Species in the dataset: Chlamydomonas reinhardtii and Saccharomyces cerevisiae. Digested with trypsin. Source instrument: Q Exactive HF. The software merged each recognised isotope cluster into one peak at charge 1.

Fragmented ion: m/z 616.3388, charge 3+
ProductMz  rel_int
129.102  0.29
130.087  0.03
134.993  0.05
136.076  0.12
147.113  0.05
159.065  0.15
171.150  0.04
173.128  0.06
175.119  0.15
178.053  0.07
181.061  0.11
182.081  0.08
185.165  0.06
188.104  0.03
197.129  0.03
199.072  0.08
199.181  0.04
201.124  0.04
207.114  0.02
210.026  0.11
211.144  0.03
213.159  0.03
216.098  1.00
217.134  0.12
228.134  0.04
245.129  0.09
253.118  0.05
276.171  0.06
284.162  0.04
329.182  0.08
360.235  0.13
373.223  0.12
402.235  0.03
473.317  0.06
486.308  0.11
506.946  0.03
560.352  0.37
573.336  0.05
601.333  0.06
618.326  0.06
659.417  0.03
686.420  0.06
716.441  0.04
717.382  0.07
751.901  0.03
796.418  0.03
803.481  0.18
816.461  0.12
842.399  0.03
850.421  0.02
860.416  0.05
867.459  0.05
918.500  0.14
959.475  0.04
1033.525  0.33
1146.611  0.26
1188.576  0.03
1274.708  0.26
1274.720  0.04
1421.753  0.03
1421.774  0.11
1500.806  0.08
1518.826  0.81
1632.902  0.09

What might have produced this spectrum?
SQIPFKIDDSGVSIGKR
Match confidence: confident, 99%
Competing matches: none

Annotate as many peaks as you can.
b2: 216.098
y14: 1518.826
y5: 560.352
y10: 1033.525
y11: 1146.611
y12: 1274.708
y8: 803.481
y1: 175.119
y9: 918.500
y3: 360.235
int(PFK): 373.223
int(PF-CO): 217.134
y15^2: 816.461
y13: 1421.774
int(IPFK): 486.308
int(PF): 245.129
b2-NH3: 199.072
y14-H2O: 1500.806
b3: 329.182
y4: 473.317
int(PFKID): 601.333
int(SI-CO): 173.128
int(FK): 276.171
int(SI): 201.124
y7: 716.441
y6: 659.417
y8^2: 402.235
int(IP): 211.144
a2: 188.104
y14^3: 506.946